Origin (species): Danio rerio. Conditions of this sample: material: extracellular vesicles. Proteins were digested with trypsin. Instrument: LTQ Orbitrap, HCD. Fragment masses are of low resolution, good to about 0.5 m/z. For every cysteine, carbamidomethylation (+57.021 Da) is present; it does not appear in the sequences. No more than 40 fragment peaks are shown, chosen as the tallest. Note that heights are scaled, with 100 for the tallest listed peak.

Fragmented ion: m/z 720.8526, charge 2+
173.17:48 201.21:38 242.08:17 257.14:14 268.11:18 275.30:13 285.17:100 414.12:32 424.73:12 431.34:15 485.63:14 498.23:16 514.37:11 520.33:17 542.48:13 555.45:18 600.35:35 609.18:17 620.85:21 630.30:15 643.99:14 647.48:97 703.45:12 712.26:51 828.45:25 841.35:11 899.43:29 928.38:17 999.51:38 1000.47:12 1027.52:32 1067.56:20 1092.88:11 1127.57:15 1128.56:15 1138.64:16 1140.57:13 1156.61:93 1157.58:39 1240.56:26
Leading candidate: FHEQANNPNLTR 0.99
Modified residues: none; Theoretical neutral mass: 1439.6906 Da; Precursor error: +0.1 ppm; Backbone bonds with an ion: 6 of 11; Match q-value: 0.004; Protein match: Hedgehog acyltransferase like, a isoform X1 (hhatla, A0AC58GJZ3); Protein positions: 235-246
Interpreted peaks: a2+ at 257.14 | b2-NH3+ at 268.11 | b2+ at 285.17 | b3+ at 414.12 | y9++ or a4+ at 514.37 | y5+ at 600.35 | y11++ at 647.48 | p-H2O++ at 712.26 | y7+ at 828.45 | b7+ at 841.35 | y8+ at 899.43 | y9+ at 1027.52 | y10-H2O+ at 1138.64 | y10+ at 1156.61 | y10+ iso1 at 1157.58